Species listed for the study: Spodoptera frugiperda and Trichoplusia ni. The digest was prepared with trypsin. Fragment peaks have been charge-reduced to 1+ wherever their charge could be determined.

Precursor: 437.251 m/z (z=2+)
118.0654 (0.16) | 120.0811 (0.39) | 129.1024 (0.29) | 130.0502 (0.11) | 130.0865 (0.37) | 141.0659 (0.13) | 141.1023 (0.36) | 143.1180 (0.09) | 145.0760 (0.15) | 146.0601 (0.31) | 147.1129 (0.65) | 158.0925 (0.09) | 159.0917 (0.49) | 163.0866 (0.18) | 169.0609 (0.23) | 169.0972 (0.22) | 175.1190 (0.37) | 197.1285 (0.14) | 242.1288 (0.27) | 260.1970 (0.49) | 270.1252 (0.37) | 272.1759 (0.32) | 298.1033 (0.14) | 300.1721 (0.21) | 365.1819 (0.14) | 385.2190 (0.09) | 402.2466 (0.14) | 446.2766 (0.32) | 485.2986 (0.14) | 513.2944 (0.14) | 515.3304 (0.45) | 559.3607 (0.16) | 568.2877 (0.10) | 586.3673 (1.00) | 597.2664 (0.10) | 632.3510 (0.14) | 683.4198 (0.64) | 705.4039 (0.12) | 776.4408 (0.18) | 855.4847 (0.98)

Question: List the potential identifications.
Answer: W[+3.9949]PALNLR (confidence 90%)

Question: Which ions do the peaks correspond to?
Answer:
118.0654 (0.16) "n/a" | 120.0811 (0.39) "n/a" | 129.1024 (0.29) "n/a" | 130.0502 (0.11) "n/a" | 130.0865 (0.37) "n/a" | 141.0659 (0.13) "n/a" | 141.1023 (0.36) "n/a" | 143.1180 (0.09) "n/a" | 145.0760 (0.15) "n/a" | 146.0601 (0.31) "n/a" | 147.1129 (0.65) "n/a" | 158.0925 (0.09) "y1-NH3" | 159.0917 (0.49) "W immonium" | 163.0866 (0.18) "a1" | 169.0609 (0.23) "n/a" | 169.0972 (0.22) "n/a" | 175.1190 (0.37) "y1" | 197.1285 (0.14) "n/a" | 242.1288 (0.27) "n/a" | 260.1970 (0.49) "n/a" | 270.1252 (0.37) "b2-H2O" | 272.1759 (0.32) "n/a" | 298.1033 (0.14) "n/a" | 300.1721 (0.21) "n/a" | 365.1819 (0.14) "n/a" | 385.2190 (0.09) "y3-NH3" | 402.2466 (0.14) "y3" | 446.2766 (0.32) "n/a" | 485.2986 (0.14) "n/a" | 513.2944 (0.14) "n/a" | 515.3304 (0.45) "y4" | 559.3607 (0.16) "n/a" | 568.2877 (0.10) "b5-H2O" | 586.3673 (1.00) "y5" | 597.2664 (0.10) "n/a" | 632.3510 (0.14) "n/a" | 683.4198 (0.64) "y6" | 705.4039 (0.12) "n/a" | 776.4408 (0.18) "n/a" | 855.4847 (0.98) "n/a"

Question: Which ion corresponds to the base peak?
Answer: The peak at m/z 586.3673 is the ion y5, which here means the last 5 residues (ALNLR), charge 1+.

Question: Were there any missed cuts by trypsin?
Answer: Missed cleavages: none.

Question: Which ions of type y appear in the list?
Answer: y1, y3, y4, y5 and y6.

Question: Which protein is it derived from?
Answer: alpha-glucosidase (LOC118275538, A0A9R0EUG7, Spodoptera frugiperda), residues 450 to 456; it is shared, with other genes numbering 1.